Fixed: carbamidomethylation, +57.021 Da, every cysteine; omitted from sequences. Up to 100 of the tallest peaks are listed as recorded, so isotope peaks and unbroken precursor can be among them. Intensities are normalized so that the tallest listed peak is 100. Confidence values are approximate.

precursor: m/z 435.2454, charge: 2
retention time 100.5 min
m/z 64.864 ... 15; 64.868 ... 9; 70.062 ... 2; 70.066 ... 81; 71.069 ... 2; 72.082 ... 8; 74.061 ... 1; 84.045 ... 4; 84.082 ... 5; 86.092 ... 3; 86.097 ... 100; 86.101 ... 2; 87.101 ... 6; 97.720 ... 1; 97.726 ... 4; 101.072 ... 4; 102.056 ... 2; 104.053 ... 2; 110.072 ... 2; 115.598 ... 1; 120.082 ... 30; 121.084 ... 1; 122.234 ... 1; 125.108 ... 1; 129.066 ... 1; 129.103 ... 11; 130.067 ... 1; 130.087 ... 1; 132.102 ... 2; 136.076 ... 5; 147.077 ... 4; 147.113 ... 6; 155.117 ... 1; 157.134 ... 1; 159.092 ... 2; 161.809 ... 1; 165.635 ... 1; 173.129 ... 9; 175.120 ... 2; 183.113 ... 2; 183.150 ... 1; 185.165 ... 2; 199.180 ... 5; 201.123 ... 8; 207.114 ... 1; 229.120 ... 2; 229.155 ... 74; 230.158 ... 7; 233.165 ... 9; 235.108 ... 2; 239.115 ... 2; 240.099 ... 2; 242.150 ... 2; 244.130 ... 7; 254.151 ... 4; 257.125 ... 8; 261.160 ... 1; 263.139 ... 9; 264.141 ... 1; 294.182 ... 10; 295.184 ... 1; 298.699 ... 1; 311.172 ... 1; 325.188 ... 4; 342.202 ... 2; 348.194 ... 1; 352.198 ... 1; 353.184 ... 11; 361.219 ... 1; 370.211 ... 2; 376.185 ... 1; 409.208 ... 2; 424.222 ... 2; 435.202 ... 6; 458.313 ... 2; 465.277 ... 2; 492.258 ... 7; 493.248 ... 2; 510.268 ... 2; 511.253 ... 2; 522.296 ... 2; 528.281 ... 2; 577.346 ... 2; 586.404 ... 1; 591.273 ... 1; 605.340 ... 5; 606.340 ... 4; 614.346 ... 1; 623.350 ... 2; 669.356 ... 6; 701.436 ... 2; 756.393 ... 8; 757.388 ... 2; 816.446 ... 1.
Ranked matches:
1. LSFIDFK, near certain
Elemental formula: C43H64N8O11; Calculated mass: 868.4695 Da; Mass error: +7.8 ppm; Explained intensity: 36%; Bonds covered: 6 of 6; Order not fixed by the main ion series: none
Assignments: 84.082 is K-NH3 immonium, 86.097 is L/I immonium, 87.101 is L/I immonium iso1, 120.082 is F immonium, 121.084 is F immonium iso1, 129.103 is y_1-H2O, 130.087 is y_1-NH3, 147.113 is y_1, 173.129 is a_2, 183.113 is b_2-H2O, 201.123 is b_2, 294.182 is y_2, 295.184 is y_2 iso1, 348.194 is b_3, 376.185 is internal FID, 409.208 is y_3, 522.296 is y_4, 669.356 is y_5, 756.393 is y_6

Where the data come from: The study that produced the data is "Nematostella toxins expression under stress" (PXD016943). This one is from Nematostella vectensis. Sample details: material: whole polyps (3 females pooled); strain: North Carolina population; treatment: control (20 °C, normal conditions). The peptides result from digestion with trypsin. Spectra were acquired by HCD fragmentation; the instrument was Q Exactive.